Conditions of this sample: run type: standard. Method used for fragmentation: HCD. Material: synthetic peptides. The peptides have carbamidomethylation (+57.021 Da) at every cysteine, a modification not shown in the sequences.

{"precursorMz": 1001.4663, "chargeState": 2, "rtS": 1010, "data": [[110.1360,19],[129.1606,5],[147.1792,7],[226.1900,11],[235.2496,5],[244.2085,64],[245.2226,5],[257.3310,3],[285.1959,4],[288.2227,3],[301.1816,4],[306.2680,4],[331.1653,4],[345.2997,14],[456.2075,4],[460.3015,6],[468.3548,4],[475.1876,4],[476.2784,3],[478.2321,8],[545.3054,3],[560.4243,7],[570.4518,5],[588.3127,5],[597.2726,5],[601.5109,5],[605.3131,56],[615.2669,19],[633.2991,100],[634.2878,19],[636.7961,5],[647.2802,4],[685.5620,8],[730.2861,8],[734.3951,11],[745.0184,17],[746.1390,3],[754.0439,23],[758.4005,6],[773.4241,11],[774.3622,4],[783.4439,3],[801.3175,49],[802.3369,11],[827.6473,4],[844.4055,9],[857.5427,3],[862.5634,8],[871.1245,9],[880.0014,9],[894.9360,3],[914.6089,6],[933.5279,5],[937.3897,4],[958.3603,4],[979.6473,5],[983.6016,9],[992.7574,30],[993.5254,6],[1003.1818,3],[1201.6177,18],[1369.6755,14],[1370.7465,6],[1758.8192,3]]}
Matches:
- SSSSFHPAPGNAQSSSQTPK [toss-up, 60%]
Neutral mass: 2000.918 Da
Assignments:
844.41 y8-H2O
1369.68 y14